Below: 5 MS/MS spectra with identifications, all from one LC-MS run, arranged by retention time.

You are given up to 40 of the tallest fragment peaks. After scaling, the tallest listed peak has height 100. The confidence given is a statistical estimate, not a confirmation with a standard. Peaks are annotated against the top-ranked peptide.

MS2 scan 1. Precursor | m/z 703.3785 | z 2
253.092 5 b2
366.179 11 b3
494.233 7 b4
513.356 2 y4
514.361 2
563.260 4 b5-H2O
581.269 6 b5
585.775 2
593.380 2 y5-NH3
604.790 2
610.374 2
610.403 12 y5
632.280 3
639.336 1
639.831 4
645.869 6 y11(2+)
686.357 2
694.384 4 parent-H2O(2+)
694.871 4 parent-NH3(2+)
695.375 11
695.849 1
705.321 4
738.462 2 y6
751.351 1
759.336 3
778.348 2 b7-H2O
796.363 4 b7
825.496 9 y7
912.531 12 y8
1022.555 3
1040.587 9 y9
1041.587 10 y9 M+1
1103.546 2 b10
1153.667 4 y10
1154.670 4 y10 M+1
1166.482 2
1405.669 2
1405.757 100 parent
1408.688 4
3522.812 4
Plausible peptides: {"DHIQSSQPPIRK": "99%"}
Bond coverage: 9 of 11; Measured neutral mass: 1404.742 Da

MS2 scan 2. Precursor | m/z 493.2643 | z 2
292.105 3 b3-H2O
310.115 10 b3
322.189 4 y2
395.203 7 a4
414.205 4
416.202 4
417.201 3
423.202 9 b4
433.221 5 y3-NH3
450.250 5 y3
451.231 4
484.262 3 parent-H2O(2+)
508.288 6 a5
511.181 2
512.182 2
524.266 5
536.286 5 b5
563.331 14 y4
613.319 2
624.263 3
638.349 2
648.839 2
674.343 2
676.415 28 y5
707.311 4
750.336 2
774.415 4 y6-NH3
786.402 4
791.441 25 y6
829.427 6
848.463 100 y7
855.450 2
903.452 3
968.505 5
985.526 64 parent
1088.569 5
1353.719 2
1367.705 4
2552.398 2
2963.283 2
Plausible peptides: {"HGDIIQFR": "99%"}
Bond coverage: 6 of 7; Measured neutral mass: 984.514 Da

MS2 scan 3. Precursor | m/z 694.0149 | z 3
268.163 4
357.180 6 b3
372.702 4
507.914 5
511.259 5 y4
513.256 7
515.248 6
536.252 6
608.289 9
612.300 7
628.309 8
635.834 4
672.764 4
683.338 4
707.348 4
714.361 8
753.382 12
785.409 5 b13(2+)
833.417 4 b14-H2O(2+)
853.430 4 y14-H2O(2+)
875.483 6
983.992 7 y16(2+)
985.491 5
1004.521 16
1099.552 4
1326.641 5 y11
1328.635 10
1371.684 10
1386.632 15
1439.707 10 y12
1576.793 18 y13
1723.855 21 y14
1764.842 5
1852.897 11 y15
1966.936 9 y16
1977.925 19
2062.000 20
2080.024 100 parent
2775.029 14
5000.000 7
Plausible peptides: {"LNEFHLEHAHLIDNYSK": "90%"}
Bond coverage: 7 of 16; Measured neutral mass: 2079.023 Da

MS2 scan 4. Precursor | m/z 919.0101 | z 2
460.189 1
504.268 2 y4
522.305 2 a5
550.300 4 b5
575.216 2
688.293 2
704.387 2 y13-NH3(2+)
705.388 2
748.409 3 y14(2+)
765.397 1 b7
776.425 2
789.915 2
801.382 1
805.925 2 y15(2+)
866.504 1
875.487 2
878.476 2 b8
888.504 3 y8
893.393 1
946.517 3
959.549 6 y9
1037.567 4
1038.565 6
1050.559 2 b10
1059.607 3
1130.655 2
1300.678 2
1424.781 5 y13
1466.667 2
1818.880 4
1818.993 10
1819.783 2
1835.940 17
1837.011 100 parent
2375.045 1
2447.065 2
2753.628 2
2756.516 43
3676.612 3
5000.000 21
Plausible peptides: {"LLDAHTNIATAVLDEIK": "90%"}
Bond coverage: 9 of 16; Measured neutral mass: 1836.006 Da

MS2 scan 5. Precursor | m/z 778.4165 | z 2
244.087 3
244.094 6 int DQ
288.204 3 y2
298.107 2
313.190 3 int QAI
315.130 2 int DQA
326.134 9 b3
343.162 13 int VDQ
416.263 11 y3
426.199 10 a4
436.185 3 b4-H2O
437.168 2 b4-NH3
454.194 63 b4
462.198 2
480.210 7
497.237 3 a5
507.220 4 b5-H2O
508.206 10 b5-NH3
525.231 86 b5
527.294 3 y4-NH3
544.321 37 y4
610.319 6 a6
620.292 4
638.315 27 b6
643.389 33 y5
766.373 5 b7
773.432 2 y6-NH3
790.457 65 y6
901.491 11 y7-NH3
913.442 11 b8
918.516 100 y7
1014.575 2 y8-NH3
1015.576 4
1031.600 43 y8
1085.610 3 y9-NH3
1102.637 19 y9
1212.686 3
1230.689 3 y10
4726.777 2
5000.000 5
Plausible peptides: {"(pyro)-QVDQAIQFVQQIR": "99%"}
Bond coverage: 9 of 12; Measured neutral mass: 1554.818 Da

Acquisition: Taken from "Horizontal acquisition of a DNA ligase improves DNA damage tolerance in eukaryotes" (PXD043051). Sample organism: Adineta vaga. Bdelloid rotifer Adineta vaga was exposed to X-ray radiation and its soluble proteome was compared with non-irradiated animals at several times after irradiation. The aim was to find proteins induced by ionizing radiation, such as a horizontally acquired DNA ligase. Conditions of this sample: material: whole animal soluble protein extract. Enzyme: trypsin. Recorded on timsTOF Pro.